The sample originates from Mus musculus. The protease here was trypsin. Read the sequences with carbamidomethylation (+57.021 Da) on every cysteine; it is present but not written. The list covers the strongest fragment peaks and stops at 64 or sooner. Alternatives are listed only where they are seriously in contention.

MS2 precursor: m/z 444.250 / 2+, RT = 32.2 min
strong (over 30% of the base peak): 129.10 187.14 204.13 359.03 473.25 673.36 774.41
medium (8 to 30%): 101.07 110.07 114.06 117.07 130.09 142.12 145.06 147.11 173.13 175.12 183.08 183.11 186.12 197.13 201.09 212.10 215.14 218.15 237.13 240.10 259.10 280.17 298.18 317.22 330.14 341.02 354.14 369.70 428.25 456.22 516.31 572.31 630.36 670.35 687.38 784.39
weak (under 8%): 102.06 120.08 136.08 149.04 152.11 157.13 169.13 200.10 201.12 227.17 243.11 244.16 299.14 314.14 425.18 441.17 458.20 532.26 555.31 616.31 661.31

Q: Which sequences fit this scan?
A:
1. LTTVPNSR - very high, 98%

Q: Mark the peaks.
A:
- 175.12: y1
- 187.14: a2
- 197.13: b2-H2O
- 215.14: b2
- 237.13: y4²⁺
- 298.18: b3-H2O
- 299.14: int(PNS)
- 456.22: y4-NH3
- 473.25: y4
- 572.31: y5
- 673.36: y6
- 774.41: y7

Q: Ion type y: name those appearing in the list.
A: y1, y4, y5, y6 and y7.

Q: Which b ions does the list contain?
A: b2.

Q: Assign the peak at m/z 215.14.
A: m/z 215.14: b2, the first 2 residues (LT), charge 1+.